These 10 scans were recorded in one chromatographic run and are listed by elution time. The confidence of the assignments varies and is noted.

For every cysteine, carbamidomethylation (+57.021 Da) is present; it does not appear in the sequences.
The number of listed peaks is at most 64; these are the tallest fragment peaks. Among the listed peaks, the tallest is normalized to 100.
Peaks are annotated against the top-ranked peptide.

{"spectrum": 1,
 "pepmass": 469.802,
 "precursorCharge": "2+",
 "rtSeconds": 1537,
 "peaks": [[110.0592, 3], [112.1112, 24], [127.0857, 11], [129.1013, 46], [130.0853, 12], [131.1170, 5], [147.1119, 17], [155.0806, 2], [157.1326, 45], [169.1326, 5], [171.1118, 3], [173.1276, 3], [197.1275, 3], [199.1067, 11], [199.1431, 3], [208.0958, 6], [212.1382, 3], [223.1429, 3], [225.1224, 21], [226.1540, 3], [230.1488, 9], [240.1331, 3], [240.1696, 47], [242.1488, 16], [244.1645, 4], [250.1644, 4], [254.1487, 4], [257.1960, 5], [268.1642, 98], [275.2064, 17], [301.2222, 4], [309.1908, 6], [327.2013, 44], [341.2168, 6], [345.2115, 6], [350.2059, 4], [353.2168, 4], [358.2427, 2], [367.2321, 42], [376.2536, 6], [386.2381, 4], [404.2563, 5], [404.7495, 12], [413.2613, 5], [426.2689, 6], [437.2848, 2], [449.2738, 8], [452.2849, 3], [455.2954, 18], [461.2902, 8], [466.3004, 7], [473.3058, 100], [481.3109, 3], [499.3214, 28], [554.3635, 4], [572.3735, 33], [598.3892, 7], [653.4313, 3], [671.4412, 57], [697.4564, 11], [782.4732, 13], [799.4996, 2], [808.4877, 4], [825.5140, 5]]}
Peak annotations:
mz,ion
147.1119,y1 +K
275.2064,y2 +K
376.2536,y3 +T
473.3058,y4 +P
572.3735,y5 +V
671.4412,y6 +V
799.4996,y7 +Q
268.1642,b2 +(+26.02)-IQ
367.2321,b3 +V
466.3004,b4 +V
129.1013,y1-H2O
130.0853,y1-NH3
257.1960,y2-H2O
358.2427,y3-H2O
455.2954,y4-H2O
554.3635,y5-H2O
653.4313,y6-H2O
782.4732,y7-NH3
350.2059,b3-NH3
449.2738,b4-NH3
112.1112,a1
240.1696,a2
461.2902,prec-NH3 2+
169.1326,VP-CO internal
171.1118,PT-CO internal
197.1275,VP internal
199.1067,PT internal
199.1431,VV internal
212.1382,TK-H2O internal
230.1488,TK internal
327.2013,QVV internal
426.2689,VPTK internal
Match: (+26.02)-IQVVPTKK
Match confidence: 85%
Other possibilities: none close

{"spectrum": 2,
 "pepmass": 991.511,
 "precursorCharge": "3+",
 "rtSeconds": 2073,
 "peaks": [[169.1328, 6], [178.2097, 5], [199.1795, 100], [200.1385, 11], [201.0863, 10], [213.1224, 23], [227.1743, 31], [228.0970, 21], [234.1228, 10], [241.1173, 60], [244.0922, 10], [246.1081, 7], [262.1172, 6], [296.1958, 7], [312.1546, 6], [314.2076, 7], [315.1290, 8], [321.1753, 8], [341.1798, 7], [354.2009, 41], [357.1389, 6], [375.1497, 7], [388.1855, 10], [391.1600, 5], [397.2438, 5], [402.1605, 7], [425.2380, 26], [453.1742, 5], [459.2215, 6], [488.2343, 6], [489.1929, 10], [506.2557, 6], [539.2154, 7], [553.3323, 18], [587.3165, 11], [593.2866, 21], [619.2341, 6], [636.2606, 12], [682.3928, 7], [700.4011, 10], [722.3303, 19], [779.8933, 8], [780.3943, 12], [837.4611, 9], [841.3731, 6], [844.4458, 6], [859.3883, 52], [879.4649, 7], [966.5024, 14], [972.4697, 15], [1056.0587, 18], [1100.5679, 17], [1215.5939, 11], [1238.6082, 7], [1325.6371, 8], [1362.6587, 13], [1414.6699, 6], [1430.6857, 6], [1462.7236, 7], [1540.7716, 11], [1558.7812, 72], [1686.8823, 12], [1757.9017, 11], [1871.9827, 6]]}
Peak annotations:
mz,ion
321.1753,y3 +SSK
506.2557,y5 +NA
593.2866,y6 +S
722.3303,y7 +E
859.3883,y8 +H
972.4697,y9 +I
1100.5679,y10 +K
1215.5939,y11 +D
1362.6587,y12 +F
1558.7812,y14 +PV
779.8933,y14 2+
1686.8823,y15 +K
1757.9017,y16 +A
1056.0587,y19 2+ +PE(+14.02)I
227.1743,b2 +LI
314.2076,b3 +S
879.4649,b16 2+
841.3731,y8-H2O
1540.7716,y14-H2O
296.1958,b3-H2O
199.1795,a2
200.1385,AK internal
201.0863,AE internal
213.1224,PE(+14.02)-CO internal
228.0970,SSA-H2O internal
234.1228,NF-CO internal
241.1173,PE(+14.02) internal
244.0922,EN internal
246.1081,SSA internal
262.1172,NF internal
315.1290,AEN internal
354.2009,PE(+14.02)I internal
375.1497,SSAE internal
388.1855,FPE(+14.02) internal
391.1600,ENF internal
402.1605,SAEN internal
425.2380,PE(+14.02)IA internal
459.2215,PVFD internal
553.3323,PE(+14.02)IAK internal
587.3165,PVFDK internal
700.4011,PVFDKI internal
780.3943,y14 2+ iso1
Match: LISSAENFPE(+14.02)IAKPVFDKIHESNASSK
Match confidence: 85%
Other possibilities: none close

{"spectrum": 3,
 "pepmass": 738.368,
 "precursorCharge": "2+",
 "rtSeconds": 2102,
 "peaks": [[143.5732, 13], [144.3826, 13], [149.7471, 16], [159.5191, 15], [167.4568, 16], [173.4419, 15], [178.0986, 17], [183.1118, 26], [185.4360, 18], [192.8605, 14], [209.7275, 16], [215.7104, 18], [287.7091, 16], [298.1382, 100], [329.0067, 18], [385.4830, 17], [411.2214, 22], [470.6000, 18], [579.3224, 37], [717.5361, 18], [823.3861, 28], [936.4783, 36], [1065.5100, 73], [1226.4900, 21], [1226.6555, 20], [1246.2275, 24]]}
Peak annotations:
mz,ion
579.3224,y4
823.3861,y6 +ED
936.4783,y7 +L
1065.5100,y8 +E
183.1118,b2 +(+26.02)-VG
298.1382,b3 +D
411.2214,b4 +I
Match: (+26.02)-VGDIELEDFKER
Match confidence: 80%
Other possibilities: none close

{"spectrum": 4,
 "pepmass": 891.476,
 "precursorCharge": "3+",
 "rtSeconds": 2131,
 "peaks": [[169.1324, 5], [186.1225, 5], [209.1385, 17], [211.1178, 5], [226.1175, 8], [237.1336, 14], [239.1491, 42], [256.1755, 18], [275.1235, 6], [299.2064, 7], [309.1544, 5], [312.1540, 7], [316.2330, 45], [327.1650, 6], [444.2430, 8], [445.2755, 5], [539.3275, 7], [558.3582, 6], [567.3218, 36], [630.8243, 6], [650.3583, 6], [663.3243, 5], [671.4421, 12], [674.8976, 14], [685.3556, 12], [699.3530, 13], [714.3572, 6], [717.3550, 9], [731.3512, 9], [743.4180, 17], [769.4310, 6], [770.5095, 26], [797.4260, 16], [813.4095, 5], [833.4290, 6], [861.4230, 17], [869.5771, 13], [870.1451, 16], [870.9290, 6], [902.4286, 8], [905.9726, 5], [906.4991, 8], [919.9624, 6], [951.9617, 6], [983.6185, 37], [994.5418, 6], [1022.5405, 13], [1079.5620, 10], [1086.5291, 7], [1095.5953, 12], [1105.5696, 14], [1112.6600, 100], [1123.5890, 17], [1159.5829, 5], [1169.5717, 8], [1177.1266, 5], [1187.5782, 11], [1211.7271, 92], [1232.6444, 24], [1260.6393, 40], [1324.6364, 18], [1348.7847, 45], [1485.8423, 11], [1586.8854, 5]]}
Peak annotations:
mz,ion
316.2330,y2 +LR(+28.03)
445.2755,y3 +E
558.3582,y4 +L
671.4421,y5 +L
770.5095,y6 +V
869.5771,y7 +V
983.6185,y8 +N
1112.6600,y9 +E
1211.7271,y10 +V
1348.7847,y11 +H
674.8976,y11 2+
1485.8423,y12 +H
1586.8854,y13 +T
906.4991,y15 2+ +PQ
256.1755,b2 +VR
567.3218,b5 +PVD
714.3572,b6 +M(+15.99)
861.4230,b7 +F
1086.5291,b9 +PQ
1187.5782,b10 +T
1324.6364,b11 +H
731.3512,b12 2+ +H
902.4286,b15 2+ +VEN
951.9617,b16 2+ +V
186.1225,y1-NH3
299.2064,y2-NH3
239.1491,b2-NH3
650.3583,b6-CH4SO
797.4260,b7-CH4SO
1022.5405,b9-CH4SO
1123.5890,b10-CH4SO
1169.5717,b10-H2O
1260.6393,b11-CH4SO
1105.5696,b19-H2O 2+
539.3275,a5
833.4290,a7
1159.5829,a10
870.1451,prec-CH4SO 3+
209.1385,HV-CO internal
226.1175,PQ internal
237.1336,HV internal
275.1235,HH internal
309.1544,PQT-H2O internal
312.1540,PVD internal
327.1650,PQT internal
Match: VRPVDM(+15.99)FPQTHHVENVVLLELR(+28.03)
Match confidence: 90%
Other possibilities: none close

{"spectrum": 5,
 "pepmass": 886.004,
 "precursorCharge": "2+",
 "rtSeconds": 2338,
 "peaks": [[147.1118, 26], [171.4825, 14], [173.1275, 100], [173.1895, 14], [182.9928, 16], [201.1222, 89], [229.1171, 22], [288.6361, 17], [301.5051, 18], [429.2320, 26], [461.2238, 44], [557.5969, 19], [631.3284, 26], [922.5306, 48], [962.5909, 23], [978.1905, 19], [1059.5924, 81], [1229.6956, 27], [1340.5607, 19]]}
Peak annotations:
mz,ion
147.1118,y1 +K
922.5306,y8
1059.5924,y9 +H
1229.6956,y11 +GI
201.1222,b2 +TV
429.2320,b4 +ID
173.1275,a2
229.1171,ID internal
461.2238,HGLH(+15.99) internal
Match: TVIDLGIHGLH(+15.99)PELIK
Match confidence: 25%
Other possibilities: TVIDLGIHGLHP(+15.99)ELIK (prob. 10%)
Same sequence; the site is what is uncertain.

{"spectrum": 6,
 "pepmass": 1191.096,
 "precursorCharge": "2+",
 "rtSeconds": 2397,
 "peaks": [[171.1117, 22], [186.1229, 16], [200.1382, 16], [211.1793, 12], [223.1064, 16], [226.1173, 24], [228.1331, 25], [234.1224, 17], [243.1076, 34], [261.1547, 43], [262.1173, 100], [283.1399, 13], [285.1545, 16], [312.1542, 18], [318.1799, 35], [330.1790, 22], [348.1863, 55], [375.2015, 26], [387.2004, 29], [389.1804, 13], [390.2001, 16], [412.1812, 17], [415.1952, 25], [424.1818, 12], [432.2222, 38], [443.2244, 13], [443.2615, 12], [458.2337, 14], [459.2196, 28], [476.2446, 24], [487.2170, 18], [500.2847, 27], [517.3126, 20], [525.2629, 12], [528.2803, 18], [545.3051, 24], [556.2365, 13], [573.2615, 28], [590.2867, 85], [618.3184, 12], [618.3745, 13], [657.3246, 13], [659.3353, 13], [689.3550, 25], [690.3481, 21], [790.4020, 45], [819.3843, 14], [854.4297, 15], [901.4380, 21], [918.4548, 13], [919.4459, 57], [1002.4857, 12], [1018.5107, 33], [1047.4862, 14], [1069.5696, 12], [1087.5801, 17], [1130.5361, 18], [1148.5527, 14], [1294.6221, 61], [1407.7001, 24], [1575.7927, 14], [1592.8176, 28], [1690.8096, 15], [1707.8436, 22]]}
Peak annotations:
mz,ion
261.1547,y2 +NK
348.1863,y3 +S
476.2446,y4 +Q
590.2867,y5 +N
689.3550,y6 +V
790.4020,y7 +T
919.4459,y8 +E
1018.5107,y9 +V
1294.6221,y11 +FE
1407.7001,y12 +I
1592.8176,y14 +GK
1707.8436,y15 +N(+0.98)
854.4297,y15 2+
171.1117,b2 +GI
318.1799,b3 +F
432.2222,b4 +N
545.3051,b5 +L
1087.5801,b10
330.1790,y3-H2O
458.2337,y4-H2O
459.2196,y4-NH3
573.2615,y5-NH3
901.4380,y8-H2O
1130.5361,y10-NH3
1575.7927,y14-NH3
1690.8096,y15-NH3
415.1952,b4-NH3
528.2803,b5-NH3
657.3246,b6-NH3
1069.5696,b10-H2O
517.3126,a5
186.1229,GK internal
200.1382,NL-CO internal
228.1331,NL internal
234.1224,FN-CO internal
243.1076,NQ internal
262.1173,FN internal
375.2015,IFN internal
390.2001,IFE internal
443.2244,TVNQ internal
Match: GIFNLEN(+0.98)GKIFEVETVNQSNK
Match confidence: 90%
Other possibilities: none close

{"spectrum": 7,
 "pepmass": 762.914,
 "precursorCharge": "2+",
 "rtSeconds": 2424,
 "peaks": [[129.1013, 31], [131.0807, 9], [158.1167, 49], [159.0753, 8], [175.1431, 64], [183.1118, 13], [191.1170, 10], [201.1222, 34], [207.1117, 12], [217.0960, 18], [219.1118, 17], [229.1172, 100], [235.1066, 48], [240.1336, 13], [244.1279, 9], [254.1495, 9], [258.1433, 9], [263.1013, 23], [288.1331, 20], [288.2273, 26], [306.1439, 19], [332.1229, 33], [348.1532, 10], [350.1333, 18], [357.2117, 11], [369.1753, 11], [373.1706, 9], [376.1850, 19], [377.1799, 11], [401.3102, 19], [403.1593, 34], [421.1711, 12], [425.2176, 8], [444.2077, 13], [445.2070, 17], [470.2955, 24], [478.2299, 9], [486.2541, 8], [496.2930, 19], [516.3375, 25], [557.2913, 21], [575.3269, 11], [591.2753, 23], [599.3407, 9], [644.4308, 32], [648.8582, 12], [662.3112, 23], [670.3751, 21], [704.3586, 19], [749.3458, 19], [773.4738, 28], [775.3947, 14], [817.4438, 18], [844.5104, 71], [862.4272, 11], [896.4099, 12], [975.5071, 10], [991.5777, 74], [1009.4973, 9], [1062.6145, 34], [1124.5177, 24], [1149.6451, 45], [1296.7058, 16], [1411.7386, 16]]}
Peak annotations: none made
Match: unidentified

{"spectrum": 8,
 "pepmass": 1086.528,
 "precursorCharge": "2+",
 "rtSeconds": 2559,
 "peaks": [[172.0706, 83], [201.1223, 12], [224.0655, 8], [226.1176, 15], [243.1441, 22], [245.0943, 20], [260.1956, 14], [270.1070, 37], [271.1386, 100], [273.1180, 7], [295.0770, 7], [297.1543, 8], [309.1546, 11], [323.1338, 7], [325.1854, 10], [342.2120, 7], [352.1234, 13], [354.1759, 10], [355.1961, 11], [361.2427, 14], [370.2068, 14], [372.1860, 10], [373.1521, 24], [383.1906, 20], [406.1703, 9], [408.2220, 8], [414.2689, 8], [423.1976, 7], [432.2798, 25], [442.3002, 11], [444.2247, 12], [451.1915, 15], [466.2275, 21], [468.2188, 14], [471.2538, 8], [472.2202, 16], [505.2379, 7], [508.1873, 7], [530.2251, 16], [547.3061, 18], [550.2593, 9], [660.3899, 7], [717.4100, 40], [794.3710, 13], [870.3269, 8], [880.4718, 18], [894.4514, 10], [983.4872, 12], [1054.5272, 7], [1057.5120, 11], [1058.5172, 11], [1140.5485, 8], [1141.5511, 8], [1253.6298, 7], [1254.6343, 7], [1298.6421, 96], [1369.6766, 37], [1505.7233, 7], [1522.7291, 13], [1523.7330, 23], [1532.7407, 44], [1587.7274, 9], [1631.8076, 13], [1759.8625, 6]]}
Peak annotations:
mz,ion
983.4872,y9
1054.5272,y10 +A
1298.6421,y12 +PF
1369.6766,y13 +A
1532.7407,y14 +Y
1631.8076,y15 +V
1759.8625,y16 +Q
468.2188,y3-NH3
271.1386,AGAA internal
373.1521,PM(+15.99)Q internal
472.2202,PM(+15.99)QV internal
Match: PAPM(+15.99)QVYAPFAGAAIGEYFR
Match confidence: 85%
Other possibilities: none close

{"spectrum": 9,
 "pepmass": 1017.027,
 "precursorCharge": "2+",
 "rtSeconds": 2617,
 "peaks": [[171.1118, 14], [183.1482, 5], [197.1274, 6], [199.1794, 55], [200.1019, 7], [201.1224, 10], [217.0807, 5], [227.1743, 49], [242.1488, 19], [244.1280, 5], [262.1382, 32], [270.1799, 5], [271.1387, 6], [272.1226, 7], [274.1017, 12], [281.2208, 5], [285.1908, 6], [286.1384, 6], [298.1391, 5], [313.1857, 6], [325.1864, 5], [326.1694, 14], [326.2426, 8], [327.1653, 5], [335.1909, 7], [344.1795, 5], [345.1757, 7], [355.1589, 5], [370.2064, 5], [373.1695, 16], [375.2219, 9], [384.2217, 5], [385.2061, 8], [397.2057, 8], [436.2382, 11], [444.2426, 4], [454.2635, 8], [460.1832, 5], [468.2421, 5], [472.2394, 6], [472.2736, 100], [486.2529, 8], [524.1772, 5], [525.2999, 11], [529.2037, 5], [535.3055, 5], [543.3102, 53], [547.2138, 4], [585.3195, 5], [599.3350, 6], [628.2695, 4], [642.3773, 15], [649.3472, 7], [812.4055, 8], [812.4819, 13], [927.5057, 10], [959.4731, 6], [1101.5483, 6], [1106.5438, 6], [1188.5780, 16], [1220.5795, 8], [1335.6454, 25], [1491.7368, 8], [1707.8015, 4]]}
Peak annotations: none made
Match: unassigned

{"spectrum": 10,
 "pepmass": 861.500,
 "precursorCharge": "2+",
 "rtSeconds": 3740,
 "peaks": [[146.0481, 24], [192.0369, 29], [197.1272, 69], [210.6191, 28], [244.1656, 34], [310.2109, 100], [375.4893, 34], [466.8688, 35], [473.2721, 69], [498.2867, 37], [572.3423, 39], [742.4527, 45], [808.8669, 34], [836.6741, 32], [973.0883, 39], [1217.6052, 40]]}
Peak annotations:
mz,ion
244.1656,y2 +PK
197.1272,b2 +(+26.02)-LG
310.2109,b3 +I
473.2721,b4 +Y
572.3423,b5 +V
742.4527,b7 +IG
Match: (+26.02)-LGIYVIGFFFPVVPK
Match confidence: 40%
Other possibilities: none close

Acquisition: The sample derives from Flavobacterium johnsoniae UW101. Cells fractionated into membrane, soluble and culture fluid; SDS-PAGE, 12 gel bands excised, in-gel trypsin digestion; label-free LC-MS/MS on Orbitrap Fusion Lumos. Sample conditions: strain: UW101; material: soluble fraction; extract: SDS-PAGE gel bands, trypsin digest. Proteins were subjected to digestion with trypsin. MS used: Orbitrap Fusion Lumos.